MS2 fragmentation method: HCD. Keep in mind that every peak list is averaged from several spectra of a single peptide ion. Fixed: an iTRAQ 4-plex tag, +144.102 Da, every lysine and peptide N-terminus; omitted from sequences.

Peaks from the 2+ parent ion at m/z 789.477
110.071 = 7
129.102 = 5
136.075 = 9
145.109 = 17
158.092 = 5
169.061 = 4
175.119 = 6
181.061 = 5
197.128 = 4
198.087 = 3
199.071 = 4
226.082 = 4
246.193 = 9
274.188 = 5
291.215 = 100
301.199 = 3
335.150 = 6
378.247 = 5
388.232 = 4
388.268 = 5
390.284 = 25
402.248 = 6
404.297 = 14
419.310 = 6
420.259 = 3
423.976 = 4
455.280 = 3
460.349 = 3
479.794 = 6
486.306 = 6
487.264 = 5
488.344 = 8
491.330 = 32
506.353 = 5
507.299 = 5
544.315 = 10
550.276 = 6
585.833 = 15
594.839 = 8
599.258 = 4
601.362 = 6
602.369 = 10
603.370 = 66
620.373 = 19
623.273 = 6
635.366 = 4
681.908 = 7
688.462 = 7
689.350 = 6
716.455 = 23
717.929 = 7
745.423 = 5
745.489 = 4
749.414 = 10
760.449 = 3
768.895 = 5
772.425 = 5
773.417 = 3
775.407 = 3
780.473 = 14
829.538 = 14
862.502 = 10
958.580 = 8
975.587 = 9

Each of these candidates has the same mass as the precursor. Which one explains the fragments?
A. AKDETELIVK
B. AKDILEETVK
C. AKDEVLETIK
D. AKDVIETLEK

B

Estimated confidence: 99%
Assignments: whole tag (145.109), y1-17 (274.188), y1 (291.215), int(KD) (388.232), y2 (390.284), a2 (460.349), b6^2 (479.794), b2 (488.344), y3 (491.330), b7^2 (544.315), b8-18^2 (585.833), b8^2 (594.839), y4-18 (602.369), b3 (603.370), y4 (620.373), b9-18^2 (635.366), y9^2 (681.908), a4 (688.462), b4 (716.455), y5 (749.414), precursor-18^2 (780.473), b5 (829.538), y6 (862.502), b6 (958.580), y7 (975.587)